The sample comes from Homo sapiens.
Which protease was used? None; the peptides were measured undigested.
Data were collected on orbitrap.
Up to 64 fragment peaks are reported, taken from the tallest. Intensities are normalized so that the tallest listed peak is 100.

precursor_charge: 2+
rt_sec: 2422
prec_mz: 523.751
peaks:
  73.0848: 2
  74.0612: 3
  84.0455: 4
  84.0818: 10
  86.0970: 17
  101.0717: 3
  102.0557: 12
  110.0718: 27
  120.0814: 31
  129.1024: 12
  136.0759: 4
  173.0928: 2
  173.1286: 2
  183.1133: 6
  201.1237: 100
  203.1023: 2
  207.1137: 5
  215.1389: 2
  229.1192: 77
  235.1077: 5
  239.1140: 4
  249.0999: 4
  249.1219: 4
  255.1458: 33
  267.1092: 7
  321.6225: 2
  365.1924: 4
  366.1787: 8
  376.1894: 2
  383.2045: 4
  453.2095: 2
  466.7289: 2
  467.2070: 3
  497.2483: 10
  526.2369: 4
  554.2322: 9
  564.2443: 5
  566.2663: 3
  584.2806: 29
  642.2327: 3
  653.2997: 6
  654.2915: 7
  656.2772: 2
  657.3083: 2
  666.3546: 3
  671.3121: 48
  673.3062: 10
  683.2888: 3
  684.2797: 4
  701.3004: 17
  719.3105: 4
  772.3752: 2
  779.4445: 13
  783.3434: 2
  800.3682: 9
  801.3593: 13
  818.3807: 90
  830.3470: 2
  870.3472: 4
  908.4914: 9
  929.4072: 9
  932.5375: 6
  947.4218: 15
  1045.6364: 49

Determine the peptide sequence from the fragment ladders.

Precursor: m/z 523.751; charge: 2+; neutral mass: 1045.487 Da.

y fragments, read from the C-terminus, starting with one water and one proton (19.018):
y2 255.1458: +236.1280 = a gap, perhaps H + V
y3 383.2045: +128.0587 = Q
y4 497.2483: +114.0438 = N
y5 584.2806: +87.0323 = S
y6 671.3121: +87.0315 = S
y7 818.3807: +147.0686 = F
y8 947.4218: +129.0411 = E
Step from the final y ion to the whole peptide (MH+): 99.07 = V

b ions: N-terminus first, starting mass one proton (1.007):
b2 229.1192: +228.1119 = a gap, perhaps D + L/I, or E + V, or M + P
b3 376.1894: +147.0702 = F
b? 929.4072: +553.2178 = a gap, not read here
What is left from the last b ion to MH+ less water: 99.08 = V

b 929.4072 plus y 255.1458 differs from the neutral mass plus two protons by 137.05 = H

The assignment is VEFSSNQHV, and calculation gives its mass as 1045.483 Da.

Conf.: firm, 99%
Annotated peaks: Imm-E-H2O = 84.0455, Imm-Q = 101.0717, Imm-E = 102.0557, Imm-H = 110.0718, Imm-F = 120.0814, a2 = 201.1237, internal FS-CO = 207.1137, b2 = 229.1192, internal FS = 235.1077, y2 = 255.1458, y3-H2O = 365.1924, y3-NH3 = 366.1787, b3 = 376.1894, y3 = 383.2045, y4 = 497.2483, y5-H2O = 566.2663, y5 = 584.2806, y6-H2O = 653.2997, y6-NH3 = 654.2915, y6 = 671.3121, y7-H2O = 800.3682, y7-NH3 = 801.3593, y7 = 818.3807, b8 = 929.4072, y8 = 947.4218